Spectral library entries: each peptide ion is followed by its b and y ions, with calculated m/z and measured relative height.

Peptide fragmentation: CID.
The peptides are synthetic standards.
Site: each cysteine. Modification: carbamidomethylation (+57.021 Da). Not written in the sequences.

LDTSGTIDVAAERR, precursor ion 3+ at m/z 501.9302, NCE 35
(166.114;20) <y2++>
(175.119;20) <y1>
(229.118;140) <b2>
(230.635;10) <y3++>
(330.166;30) <b3>
(331.220;30) <y2>
(351.206;40) <y6++>
(408.720;10) <y7++>
(417.198;30) <b4>
(465.262;20) <y8++>
(474.219;20) <b5>
(515.786;40) <y9++>
(544.296;330) <y10++>
(587.812;210) <y11++>
(602.337;10) <y5>
(638.336;999) <y12++>
(688.351;50) <b7>
(695.850;290) <y13++>
(701.405;20) <y6>

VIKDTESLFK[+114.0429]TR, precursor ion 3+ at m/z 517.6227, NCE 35
(175.119;70) <y1>
(213.160;90) <b2>
(228.644;50) <b4++>
(259.656;50) <y3++>
(276.167;320) <y2>
(333.190;569) <y4++>
(341.255;30) <b3>
(343.690;30) <b6++>
(387.206;60) <b7++>
(389.732;210) <y5++>
(433.248;200) <y6++>
(443.748;120) <b8++>
(456.282;80) <b4>
(497.769;260) <y7++>
(548.293;70) <y8++>
(557.329;70) <b5>
(605.807;100) <y9++>
(638.351;210) <b10++>
(665.373;999) <y4>
(669.854;569) <y10++>
(686.372;150) <b6>
(688.875;70) <b11++>
(726.396;140) <y11++>
(773.404;310) <b7>
(778.457;50) <y5>
(865.489;40) <y6>
(886.488;240) <b8>
(1033.556;40) <b9>

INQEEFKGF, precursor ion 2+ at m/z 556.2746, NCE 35
(166.086;90) <y1>
(223.108;350) <y2>
(351.203;639) <y3>
(356.193;50) <b3>
(442.711;50) <y7++>
(445.224;70) <b7++>
(473.735;100) <b8++>
(485.235;120) <b4>
(498.271;999) <y4>
(499.733;220) <y8++>
(614.278;70) <b5>
(627.314;649) <y5>
(756.356;170) <y6>
(761.346;130) <b6>
(884.415;20) <y7>
(889.441;120) <b7>
(946.463;40) <b8>

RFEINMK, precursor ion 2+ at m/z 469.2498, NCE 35
(147.113;140) <y1>
(278.153;200) <y2>
(304.177;40) <b2>
(330.677;30) <b5++>
(391.199;10) <y6++>
(392.196;90) <y3>
(396.197;30) <b6++>
(433.219;370) <b3>
(505.280;210) <y4>
(546.303;260) <b4>
(634.323;30) <y5>
(660.346;999) <b5>
(781.391;80) <y6>
(791.387;739) <b6>

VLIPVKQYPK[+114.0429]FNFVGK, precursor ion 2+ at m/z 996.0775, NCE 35
(450.271;20) <y4>
(564.314;40) <y5>
(711.382;40) <y6>
(735.399;110) <y11++>
(778.519;40) <b7>
(833.459;999) <y13++>
(890.001;80) <y14++>
(894.514;20) <b14++>
(923.025;20) <b15++>
(941.582;90) <b8>
(946.543;10) <y15++>
(953.520;20) <y7>
(1050.573;230) <y8>
(1213.636;130) <y9>
(1280.772;20) <b10>
(1341.695;70) <y10>
(1427.841;20) <b11>
(1469.790;30) <y11>
(1541.884;10) <b12>
(1568.858;10) <y12>
(1665.911;90) <y13>
(1688.952;10) <b13>

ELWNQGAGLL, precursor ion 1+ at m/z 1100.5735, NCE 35
(429.213;39) <b3>
(430.266;26) <y5>
(558.325;105) <y6>
(671.315;131) <b5>
(672.367;171) <y7>
(728.336;39) <b6>
(799.373;145) <b7>
(856.395;145) <b8>
(858.447;276) <y8>
(969.479;999) <b9>
(971.531;13) <y9>